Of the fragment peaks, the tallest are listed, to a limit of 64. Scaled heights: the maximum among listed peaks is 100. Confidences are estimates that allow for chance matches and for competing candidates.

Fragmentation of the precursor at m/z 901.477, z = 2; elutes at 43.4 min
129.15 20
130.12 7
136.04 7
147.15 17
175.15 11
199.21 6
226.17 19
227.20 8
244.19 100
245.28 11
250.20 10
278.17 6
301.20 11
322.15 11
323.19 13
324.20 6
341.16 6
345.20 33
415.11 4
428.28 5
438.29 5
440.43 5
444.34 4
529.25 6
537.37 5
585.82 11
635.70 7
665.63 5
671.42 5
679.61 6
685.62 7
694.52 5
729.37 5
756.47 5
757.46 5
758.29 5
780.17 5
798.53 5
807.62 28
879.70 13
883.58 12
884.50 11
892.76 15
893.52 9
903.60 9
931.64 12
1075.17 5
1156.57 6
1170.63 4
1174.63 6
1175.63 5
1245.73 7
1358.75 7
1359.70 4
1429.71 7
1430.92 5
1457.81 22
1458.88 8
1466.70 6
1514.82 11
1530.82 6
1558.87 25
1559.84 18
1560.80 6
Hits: {"TSPENVQDRFALVTPK": "near certain"}
Modifications: none | Elemental formula: C79H128N22O26 | Share of listed intensity explained: 57% | Bonds covered: 10 of 15 | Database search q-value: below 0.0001 | Protein match: E3 SUMO-protein ligase RanBP2 (RANBP2, P49792) | Observed mass: 1800.939 Da
Matched peaks:
129.15: y1-18
147.15: y1
226.17: y2-18
244.19: y2
345.20: y3
415.11: b4
444.34: y4
529.25: b5
694.52: y12^2
729.37: b13^2
756.47: b7
798.53: y14-18^2
807.62: y14^2
892.76: parent-18^2
931.64: y8
1156.57: b10-18
1245.73: b11
1358.75: b12
1359.70: b12 iso1
1429.71: a13
1457.81: b13
1458.88: b13 iso1
1530.82: a14
1558.87: b14
1559.84: b14 iso1

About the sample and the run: Species sampled: Homo sapiens. Sample details: strain: HEK; material: cell lysate; extract: GFP-Trap immunoprecipitation, on-bead trypsin/LysC digest; time: 2 days after transfection. Digestion of the proteins employed trypsin. Note that the data were acquired on Orbitrap Fusion with HCD fragmentation. Fragment masses are of low resolution, good to about 0.5 m/z.